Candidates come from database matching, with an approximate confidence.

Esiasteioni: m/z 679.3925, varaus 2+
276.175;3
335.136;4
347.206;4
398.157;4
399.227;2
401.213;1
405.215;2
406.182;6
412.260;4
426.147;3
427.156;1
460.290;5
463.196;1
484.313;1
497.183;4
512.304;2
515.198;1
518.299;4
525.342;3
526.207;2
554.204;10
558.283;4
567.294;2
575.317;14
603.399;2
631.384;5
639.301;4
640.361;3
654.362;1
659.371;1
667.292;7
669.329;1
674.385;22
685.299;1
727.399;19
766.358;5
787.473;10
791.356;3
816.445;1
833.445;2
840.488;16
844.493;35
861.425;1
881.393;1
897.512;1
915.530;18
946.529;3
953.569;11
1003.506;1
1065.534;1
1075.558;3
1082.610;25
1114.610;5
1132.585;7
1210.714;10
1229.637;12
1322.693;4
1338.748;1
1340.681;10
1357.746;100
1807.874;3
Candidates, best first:
  FKELISDLPAPK [0.99]
Molecular formula: C64H104N14O18; Mass error: +3.8 ppm; Backbone bonds with an ion: 9 of 11
Explained peaks: 412.260 [y4+], 525.342 [y5+], 640.361 [y6+], 727.399 [y7+], 840.488 [y8+], 953.569 [y9+], 1082.610 [y10+], 1210.714 [y11+], 276.175 [b2+], 405.215 [b3+], 518.299 [b4+], 631.384 [b5+], 833.445 [b7+], 946.529 [b8+], 1114.610 [b10+], 484.313 [internal KELI]
Probably mixed in: EPGC[Carbamidomethyl]AGLVDLATR [z=2] - 347.206 [y3+], 460.290 [y4+], 515.198 [b5+], 575.317 [y5+], 674.385 [y6+], 685.299 [b7+], 787.473 [y7+], 844.493 [y8+], 915.530 [y9+], 1075.558 [y10+], 1132.585 [y11+], 1229.637 [y12+]

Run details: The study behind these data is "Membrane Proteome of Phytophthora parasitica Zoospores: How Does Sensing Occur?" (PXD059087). Origin (species): Phytophthora nicotianae. Experimental condition: material: zoospore flagella membrane fraction; time: zoospore stage; medium: V8 liquid medium, then 2% water agar for 7 days, zoospores released in water; extract: membrane-enriched (Mem-PER), SDS-PAGE gel band in-gel tryptic digest. Proteins were proteolysed with trypsin. Instrument for these spectra: timsTOF Pro.